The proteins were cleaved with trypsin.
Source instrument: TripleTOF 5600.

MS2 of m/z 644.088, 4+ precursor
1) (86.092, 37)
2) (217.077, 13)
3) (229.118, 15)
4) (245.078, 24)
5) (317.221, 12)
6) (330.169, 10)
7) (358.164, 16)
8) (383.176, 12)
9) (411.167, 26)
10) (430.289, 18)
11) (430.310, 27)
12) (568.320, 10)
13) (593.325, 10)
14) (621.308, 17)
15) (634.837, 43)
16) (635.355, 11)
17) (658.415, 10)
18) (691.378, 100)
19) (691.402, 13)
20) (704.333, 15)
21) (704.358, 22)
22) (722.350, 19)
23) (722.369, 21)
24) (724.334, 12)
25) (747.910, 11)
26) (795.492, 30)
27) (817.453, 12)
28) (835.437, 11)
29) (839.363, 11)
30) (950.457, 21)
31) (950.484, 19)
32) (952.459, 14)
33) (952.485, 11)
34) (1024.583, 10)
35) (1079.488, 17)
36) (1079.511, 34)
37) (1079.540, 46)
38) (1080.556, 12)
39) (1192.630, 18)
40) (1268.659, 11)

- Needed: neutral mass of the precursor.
  The neutral mass is 2572.323 Da, from (m/z − 1.00728) × 4.

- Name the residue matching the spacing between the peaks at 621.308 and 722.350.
  With a residue mass of 101.048, threonine (T) matches the gap of 101.042.

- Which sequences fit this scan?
  1. GDTHPLTLDEILDETQHLDIGLK (prob. 0.99)

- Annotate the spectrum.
  317.221 is y3 | 430.310 is y4 | 658.415 is y6 | 795.492 is y7 | 1024.583 is y9 | 1268.659 is y11 | 634.837 is y11^2 | 691.378 is y12^2 | 747.910 is y13^2 | 411.167 is b4 | 621.308 is b6 | 722.350 is b7 | 835.437 is b8 | 950.457 is b9 | 1079.511 is b10 | 568.320 is y10-H2O^2 | 1192.630 is y21-NH3^2 | 704.333 is b7-H2O | 229.118 is internal-LD | 245.078 is internal-DE | 330.169 is internal-TLD | 358.164 is internal-LDE